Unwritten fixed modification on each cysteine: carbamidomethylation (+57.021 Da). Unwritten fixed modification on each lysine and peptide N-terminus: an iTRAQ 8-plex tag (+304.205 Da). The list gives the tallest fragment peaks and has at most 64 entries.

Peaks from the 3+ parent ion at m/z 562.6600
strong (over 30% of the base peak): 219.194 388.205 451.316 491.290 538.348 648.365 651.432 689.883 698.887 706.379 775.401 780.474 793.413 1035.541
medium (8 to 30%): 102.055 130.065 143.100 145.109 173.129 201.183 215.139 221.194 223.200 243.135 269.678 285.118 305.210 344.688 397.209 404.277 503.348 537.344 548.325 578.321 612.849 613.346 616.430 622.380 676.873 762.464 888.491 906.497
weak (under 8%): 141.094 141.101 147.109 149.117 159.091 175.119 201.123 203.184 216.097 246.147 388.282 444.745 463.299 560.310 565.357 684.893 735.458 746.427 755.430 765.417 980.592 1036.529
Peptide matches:
- WSQSIELSK: 99%
Modifications: only the fixed ones; Precursor error: -1.6 ppm; Intensity explained: 56%; Cleavages seen: 8 of 8; Residues the ladder does not order: none
Ions assigned: 451.316 = y1 +K; 538.348 = y2 +S; 269.678 = y2^2+; 651.432 = y3 +L; 780.474 = y4 +E; 980.592 = y6 +SI; 491.290 = b1 +W; 578.321 = b2 +S; 706.379 = b3 +Q; 793.413 = b4 +S; 906.497 = b5 +I; 1035.541 = b6 +E; 762.464 = y4-H2O; 560.310 = b2-H2O; 775.401 = b4-H2O; 888.491 = b5-H2O; 463.299 = a1; 765.417 = a4; 173.129 = int. SI-CO; 201.123 = int. SI; 215.139 = int. IE-CO; 216.097 = int. SQ; 243.135 = int. IE; 102.055 = immonium E; 159.091 = immonium W; 305.210 = tag ion

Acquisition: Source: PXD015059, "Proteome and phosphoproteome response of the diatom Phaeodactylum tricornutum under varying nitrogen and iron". Organism of origin: Phaeodactylum tricornutum. Recorded for this sample: material: cells. enzyme=trypsin. Spectra were acquired on LTQ Orbitrap Velos.